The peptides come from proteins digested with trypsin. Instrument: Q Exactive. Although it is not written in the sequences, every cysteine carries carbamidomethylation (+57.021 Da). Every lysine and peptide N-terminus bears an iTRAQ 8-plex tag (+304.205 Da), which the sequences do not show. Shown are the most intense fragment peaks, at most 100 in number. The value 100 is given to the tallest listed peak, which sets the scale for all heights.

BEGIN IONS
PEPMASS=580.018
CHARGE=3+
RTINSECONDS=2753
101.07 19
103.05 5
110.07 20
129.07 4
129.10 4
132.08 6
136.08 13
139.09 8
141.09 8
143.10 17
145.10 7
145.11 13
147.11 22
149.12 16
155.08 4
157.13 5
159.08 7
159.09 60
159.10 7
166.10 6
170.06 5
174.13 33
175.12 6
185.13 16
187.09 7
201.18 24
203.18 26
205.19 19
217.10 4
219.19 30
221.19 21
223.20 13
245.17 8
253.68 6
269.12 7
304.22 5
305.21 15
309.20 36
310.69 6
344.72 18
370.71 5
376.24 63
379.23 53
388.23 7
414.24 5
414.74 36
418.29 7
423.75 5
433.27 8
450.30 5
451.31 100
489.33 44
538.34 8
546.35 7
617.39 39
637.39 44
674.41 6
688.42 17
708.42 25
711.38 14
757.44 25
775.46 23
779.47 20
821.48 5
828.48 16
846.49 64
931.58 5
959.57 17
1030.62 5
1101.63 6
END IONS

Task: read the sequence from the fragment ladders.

The precursor at m/z 580.018 with charge 3+ has a neutral mass of 1737.032 Da.

y series, read from the C-terminus, beginning at water plus a proton (19.018):
y1 451.31: +432.29 = K(+304.21)
y2 637.39: +186.08 = W
y3 708.42: +71.03 = A
y4 779.47: +71.05 = A
Remaining mass between the last y ion and MH+: 958.57 = residues not identified by this step

b series (read from the N-terminus; start 1.007, a proton):
b1 376.24: +375.23 = A with the terminal +304.21
b2 489.33: +113.09 = L/I
b3 617.39: +128.06 = Q
b4 688.42: +71.03 = A
b5 775.46: +87.04 = S
b6 846.49: +71.03 = A
b7 959.57: +113.08 = L/I
b8 1030.62: +71.05 = A
Final b -> MH+ less water: 689.41 = residues not identified by this step

Spectrum assigned to ALQASALAAWK (calc. 1737.040 Da). The masses do not tell L from I, so that choice is not read from the ladders.

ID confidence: secure, 99%
Peak labels: 451.31 [y1] | 637.39 [y2] | 708.42 [y3] | 779.47 [y4] | 376.24 [b1] | 489.33 [b2] | 617.39 [b3] | 688.42 [b4] | 775.46 [b5] | 846.49 [b6] | 959.57 [b7] | 1030.62 [b8] | 1101.63 [b9] | 310.69 [y2-17^2+] | 757.44 [b5-18] | 828.48 [b6-18] | 931.58 [a7] | 157.13 [int(AL-28)] | 185.13 [int(AL)] | 101.07 [imm. Q] | 159.09 [imm. W] | 305.21 [tag ion]